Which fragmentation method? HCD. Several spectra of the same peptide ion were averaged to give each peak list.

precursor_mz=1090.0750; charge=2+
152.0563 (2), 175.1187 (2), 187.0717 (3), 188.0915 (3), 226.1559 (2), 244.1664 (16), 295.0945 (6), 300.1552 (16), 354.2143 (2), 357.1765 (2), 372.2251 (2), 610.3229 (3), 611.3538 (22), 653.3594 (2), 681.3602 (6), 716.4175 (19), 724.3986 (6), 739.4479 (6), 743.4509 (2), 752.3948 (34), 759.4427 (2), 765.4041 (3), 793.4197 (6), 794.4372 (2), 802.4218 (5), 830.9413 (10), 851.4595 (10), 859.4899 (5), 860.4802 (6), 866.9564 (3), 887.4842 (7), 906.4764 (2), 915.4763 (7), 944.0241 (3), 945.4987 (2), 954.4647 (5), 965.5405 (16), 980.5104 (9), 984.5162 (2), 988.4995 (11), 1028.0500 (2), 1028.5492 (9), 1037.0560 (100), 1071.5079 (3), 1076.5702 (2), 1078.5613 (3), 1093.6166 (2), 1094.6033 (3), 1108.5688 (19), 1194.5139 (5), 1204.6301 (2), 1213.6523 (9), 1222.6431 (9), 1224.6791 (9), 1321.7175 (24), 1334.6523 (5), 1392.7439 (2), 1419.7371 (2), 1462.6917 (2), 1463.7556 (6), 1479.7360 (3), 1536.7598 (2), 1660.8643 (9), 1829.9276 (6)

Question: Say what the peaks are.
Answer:
- 244.1664: y2
- 372.2251: y3
- 611.3538: y6
- 739.4479: y7
- 965.5405: y9
- 1093.6166: y10
- 1222.6431: y11
- 1321.7175: y12
- 1392.7439: y13
- 187.0717: b2
- 300.1552: b3
- 226.1559: y2-H2O
- 354.2143: y3-H2O
- 851.4595: y8-NH3
- 1076.5702: y10-NH3
- 1204.6301: y11-H2O
- 610.3229: b7-CH4SO
- 794.4372: b9-CH4SO
- 357.1765: internal-VEQ
- 1094.6033: y10 M+1

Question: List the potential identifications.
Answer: GEILGGM(ox)A(me3)AVEQPEKPAAQPK - firm, 99%